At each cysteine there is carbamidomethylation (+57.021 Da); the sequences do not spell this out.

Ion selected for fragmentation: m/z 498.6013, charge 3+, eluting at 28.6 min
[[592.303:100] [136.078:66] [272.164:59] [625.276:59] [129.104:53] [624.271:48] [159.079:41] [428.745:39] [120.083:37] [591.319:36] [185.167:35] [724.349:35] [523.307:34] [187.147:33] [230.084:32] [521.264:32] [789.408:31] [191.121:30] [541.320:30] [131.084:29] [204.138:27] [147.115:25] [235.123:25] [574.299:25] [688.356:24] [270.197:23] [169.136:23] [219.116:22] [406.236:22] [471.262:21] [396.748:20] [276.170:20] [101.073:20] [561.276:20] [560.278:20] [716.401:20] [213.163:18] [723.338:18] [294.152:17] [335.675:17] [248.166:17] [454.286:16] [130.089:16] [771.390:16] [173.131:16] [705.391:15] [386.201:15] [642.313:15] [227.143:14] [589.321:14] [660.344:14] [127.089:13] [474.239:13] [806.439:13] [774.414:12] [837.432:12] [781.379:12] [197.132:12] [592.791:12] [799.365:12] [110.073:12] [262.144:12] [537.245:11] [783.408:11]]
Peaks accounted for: 147.115 = y1 +K, 248.166 = y2 +T, 406.236 = y4 +GT, 521.264 = y5 +N(deam), 592.303 = y6 +A, 705.391 = y7 +I, 806.439 = y8 +T, 270.197 = b2 +RI, 454.286 = b4 +PS, 541.320 = b5 +S, 688.356 = b6 +M(ox), 789.408 = b7 +T, 129.104 = y1-18, 130.089 = y1-17, 660.344 = y13-18^2+, 127.089 = b2-17^2+, 523.307 = b5-18, 335.675 = b6-18^2+, 771.390 = b7-18, 386.201 = b7-18^2+
Candidate peptides:
* RIPSSM(ox)TIAN(deam)GTTK, probability 99%
Modifications: oxidation on M6 and deamidation on N10; Elemental formula: C61H108N18O23S; Precursor mass error: +17.7 ppm; Share of listed intensity explained: 33%; Bond coverage: 10 of 13; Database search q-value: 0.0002; Taxon: Brochothrix thermosphacta; Measured neutral mass: 1492.782 Da

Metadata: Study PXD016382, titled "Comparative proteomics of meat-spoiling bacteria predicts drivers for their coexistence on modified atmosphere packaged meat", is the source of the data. Recorded for this sample: material: bacterial cells; medium: meat simulation medium; time: exponential growth phase. The protease here was trypsin. The peptide ions were fragmented by HCD; the mass spectrometer was Q Exactive HF-X.